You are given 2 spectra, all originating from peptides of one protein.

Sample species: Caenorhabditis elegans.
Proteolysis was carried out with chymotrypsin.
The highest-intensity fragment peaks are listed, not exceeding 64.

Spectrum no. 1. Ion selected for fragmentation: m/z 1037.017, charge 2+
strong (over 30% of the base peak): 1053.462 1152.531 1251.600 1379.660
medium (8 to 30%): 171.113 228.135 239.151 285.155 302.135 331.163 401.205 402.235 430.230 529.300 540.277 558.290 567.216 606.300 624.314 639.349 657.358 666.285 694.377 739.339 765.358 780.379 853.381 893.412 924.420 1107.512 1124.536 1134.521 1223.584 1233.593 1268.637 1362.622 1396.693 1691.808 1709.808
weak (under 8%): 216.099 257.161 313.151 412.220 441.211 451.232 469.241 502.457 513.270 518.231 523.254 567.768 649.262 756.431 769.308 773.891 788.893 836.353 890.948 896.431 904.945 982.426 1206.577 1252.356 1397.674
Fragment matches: 694.377 [y6], 171.113 [b2], 285.155 [b3], 624.314 [b6], 739.339 [b7], 853.381 [b8], 924.420 [b9], 1053.462 [b10], 1152.531 [b11], 1251.600 [b12], 1379.660 [b13], 1709.808 [b16], 904.945 [b17^2], 469.241 [b5-18], 606.300 [b6-18], 836.353 [b8-17], 518.231 [b10-18^2], 1134.521 [b11-18], 567.768 [b11-18^2], 1233.593 [b12-18], 1362.622 [b13-17], 788.893 [b15-18^2], 1691.808 [b16-18], 896.431 [b17-17^2], 257.161 [a3], 1124.536 [a11], 216.099 [NT internal], 228.135 [LN internal], 302.135 [SDV internal], 313.151 [KSD-18 internal], 331.163 [KSD internal], 401.205 [SDVV internal], 430.230 [LNTT internal]
Possible identities:
#1 GLNTTHDNAEVVQKSDVVF - 0.99

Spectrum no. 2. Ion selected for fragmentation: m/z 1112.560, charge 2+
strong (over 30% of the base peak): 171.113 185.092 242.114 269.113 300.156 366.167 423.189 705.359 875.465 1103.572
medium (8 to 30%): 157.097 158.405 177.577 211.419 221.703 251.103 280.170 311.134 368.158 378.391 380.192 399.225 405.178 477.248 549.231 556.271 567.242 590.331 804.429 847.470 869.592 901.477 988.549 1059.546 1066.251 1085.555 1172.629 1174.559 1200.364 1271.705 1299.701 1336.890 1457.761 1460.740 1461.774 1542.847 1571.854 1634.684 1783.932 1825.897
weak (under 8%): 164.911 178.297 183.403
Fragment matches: 269.113 [y2], 366.167 [y3], 423.189 [y4], 567.242 [y6], 1825.897 [y18], 171.113 [b2], 300.156 [b3], 399.225 [b4], 875.465 [b8], 988.549 [b9], 1103.572 [b10], 1299.701 [b12], 1457.761 [b14], 901.477 [b18^2], 251.103 [y2-18], 405.178 [y4-18], 549.231 [y6-18], 1783.932 [b18-18], 847.470 [a8], 1271.705 [a12], 157.097 [PS-28 internal], 185.092 [PS internal], 242.114 [SGP internal], 380.192 [EIH internal], 477.248 [PEIH internal], 590.331 [PEIHI internal], 705.359 [PEIHID internal]
Possible identities:
#1 AVEVPEIHIDPVTGLSGSGPSY - 0.99

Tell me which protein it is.
Pyrroline-5-carboxylate reductase (pycr-1, Q21544).

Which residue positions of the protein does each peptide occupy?
GLNTTHDNAEVVQKSDVVF (49-67), AVEVPEIHIDPVTGLSGSGPSY (156-177).

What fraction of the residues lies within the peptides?
The peptides cover 41 of the 293 residues, i.e. 14%.